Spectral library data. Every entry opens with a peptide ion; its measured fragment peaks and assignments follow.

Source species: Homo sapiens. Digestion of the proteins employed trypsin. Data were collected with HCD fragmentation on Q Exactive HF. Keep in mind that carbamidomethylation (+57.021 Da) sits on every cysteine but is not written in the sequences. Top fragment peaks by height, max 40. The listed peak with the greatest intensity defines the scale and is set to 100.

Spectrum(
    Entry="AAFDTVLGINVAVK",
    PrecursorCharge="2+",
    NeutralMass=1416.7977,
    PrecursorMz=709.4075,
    data=[(279.134,100),(120.081,73,"imm. F"),(700.436,33,"y7"),(813.521,33,"y8"),(239.106,23),(147.113,20,"y1"),(173.128,14),(912.588,14,"y9"),(143.081,14,"b2"),(217.082,13),(130.086,12,"y1-NH3"),(488.216,12,"b5-H2O"),(189.087,11),(728.291,11),(187.144,11),(136.076,10),(201.123,9),(955.549,9),(1014.635,9),(455.262,9),(129.102,9,"y1-H2O"),(355.162,8),(185.165,8),(263.140,8),(228.134,8),(1128.659,8,"y11"),(263.103,8),(746.302,7),(260.197,7),(1013.645,7,"y10"),(163.112,7),(579.838,7),(313.153,7),(1432.107,7),(1153.021,7),(143.576,7),(155.082,6),(554.249,6),(506.222,6,"b5"),(471.213,6)]
)
Conf.: 99%

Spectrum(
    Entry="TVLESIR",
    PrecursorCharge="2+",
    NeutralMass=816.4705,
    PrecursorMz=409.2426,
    data=[(239.106,100),(173.128,55,"a2"),(617.360,30,"y5"),(144.081,28),(391.193,27),(120.081,17),(175.119,14,"y1"),(241.100,14),(371.118,12),(129.102,12),(201.123,12,"b2"),(147.113,10),(223.090,8),(221.095,8),(243.071,8),(255.101,8),(504.277,7,"y4"),(301.175,7),(136.076,7),(225.073,6),(559.346,6),(130.086,6),(267.039,6),(249.028,5),(392.128,5),(375.235,5,"y3"),(260.197,5),(218.150,5),(157.134,4),(143.107,4),(199.181,4),(145.076,4),(358.160,4),(671.262,4),(259.092,3),(170.060,3),(261.055,3),(199.086,3),(597.324,3),(171.092,3)]
)
Conf.: 95%